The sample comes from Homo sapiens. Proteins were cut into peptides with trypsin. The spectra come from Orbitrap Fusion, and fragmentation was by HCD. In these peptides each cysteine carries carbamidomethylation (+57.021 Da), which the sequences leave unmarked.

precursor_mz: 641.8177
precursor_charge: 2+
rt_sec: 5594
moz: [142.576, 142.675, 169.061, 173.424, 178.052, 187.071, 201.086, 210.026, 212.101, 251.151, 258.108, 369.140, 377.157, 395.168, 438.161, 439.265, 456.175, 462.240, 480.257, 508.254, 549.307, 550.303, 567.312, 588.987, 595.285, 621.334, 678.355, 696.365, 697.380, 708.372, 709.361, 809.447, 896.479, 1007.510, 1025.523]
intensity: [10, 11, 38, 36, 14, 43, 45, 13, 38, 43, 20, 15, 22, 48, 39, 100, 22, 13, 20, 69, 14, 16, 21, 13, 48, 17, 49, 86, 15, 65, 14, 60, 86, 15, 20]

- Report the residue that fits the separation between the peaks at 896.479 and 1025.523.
  gap=129.044; residue=glutamate (E); residue mass=129.043

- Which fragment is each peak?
  439.265 y4+, 696.365 y6+ +EQ, 809.447 y7+ +L, 896.479 y8+ +S, 1025.523 y9+ +E, 187.071 b2+ +EG, 258.108 b3+ +A, 678.355 y6-H2O+, 1007.510 y9-H2O+, 169.061 b2-H2O+, 369.140 b4-H2O+, 456.175 b5-H2O+, 201.086 internal AE, 251.151 internal HL, 377.157 internal EQH-H2O, 395.168 internal EQH

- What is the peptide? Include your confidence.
  EGAESLEQHLGL
Confidence in the match: firm

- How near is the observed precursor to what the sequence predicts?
  From the calculated m/z, 641.8173, an error of +0.6 ppm follows.

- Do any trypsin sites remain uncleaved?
  Count: 0.

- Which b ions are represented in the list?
  b2 and b3.

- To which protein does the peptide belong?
  Sestrin-2 (SESN2, P58004), residues 56 to 67.